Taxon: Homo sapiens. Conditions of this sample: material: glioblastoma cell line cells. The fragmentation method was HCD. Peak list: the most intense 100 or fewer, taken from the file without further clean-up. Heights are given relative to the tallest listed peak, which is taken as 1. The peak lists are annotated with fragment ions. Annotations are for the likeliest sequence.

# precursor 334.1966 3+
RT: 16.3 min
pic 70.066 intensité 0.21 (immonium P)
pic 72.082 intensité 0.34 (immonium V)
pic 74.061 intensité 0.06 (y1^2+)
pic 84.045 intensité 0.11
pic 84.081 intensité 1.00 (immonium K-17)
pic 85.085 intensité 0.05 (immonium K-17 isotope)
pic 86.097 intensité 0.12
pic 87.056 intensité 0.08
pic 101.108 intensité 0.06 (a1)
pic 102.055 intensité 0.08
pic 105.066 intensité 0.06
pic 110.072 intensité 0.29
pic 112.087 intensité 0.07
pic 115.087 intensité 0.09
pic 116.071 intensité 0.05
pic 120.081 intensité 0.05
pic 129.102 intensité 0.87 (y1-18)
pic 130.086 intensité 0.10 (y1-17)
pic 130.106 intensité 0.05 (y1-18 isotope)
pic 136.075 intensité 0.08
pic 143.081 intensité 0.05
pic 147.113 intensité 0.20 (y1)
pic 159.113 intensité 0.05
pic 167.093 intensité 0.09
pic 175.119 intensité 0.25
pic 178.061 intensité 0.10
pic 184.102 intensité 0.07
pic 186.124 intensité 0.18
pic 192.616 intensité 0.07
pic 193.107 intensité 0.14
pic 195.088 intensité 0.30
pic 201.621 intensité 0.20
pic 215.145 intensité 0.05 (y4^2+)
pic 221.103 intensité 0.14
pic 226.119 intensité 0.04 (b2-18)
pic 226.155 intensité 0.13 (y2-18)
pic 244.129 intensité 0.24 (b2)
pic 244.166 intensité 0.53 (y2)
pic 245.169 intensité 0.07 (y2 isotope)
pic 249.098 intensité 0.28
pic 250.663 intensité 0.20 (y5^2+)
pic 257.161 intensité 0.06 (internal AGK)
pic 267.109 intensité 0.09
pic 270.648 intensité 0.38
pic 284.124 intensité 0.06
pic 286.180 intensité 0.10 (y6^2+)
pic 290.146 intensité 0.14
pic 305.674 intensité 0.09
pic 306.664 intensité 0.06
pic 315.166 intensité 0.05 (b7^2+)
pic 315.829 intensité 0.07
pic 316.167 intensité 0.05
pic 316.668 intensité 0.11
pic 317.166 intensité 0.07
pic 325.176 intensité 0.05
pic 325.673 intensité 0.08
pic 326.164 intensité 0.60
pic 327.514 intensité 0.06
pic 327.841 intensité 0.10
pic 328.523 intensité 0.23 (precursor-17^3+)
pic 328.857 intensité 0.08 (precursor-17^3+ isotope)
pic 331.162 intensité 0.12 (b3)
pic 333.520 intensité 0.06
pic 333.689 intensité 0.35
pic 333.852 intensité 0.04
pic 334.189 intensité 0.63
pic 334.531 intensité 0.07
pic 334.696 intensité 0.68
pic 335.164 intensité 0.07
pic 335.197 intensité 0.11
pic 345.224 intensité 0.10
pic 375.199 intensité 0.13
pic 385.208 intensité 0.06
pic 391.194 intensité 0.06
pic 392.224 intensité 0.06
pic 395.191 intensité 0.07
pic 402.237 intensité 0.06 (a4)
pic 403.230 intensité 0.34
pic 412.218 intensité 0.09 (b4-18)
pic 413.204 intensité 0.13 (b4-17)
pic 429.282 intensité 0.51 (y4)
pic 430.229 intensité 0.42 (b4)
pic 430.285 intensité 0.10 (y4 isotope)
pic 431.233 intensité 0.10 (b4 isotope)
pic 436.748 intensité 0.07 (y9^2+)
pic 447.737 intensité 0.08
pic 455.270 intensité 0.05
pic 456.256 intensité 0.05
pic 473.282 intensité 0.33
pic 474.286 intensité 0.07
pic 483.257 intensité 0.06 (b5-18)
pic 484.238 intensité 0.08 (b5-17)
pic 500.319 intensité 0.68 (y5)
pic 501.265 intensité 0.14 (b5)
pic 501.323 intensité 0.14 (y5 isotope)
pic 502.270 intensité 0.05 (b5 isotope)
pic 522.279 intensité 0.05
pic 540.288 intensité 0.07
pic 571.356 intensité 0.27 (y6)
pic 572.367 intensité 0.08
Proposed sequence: KDSVAAGKPK, 0.90
Elemental formula: C43H77N13O14 | Monoisotopic mass: 999.5713 Da | Precursor mass error: -3.3 ppm | Matched intensity: 47% | Bonds covered: 9 of 9 | Source protein: Microtubule-associated protein 1B (MAP1B, P46821) | Position in protein: 768-777 | Neutral mass: 999.568 Da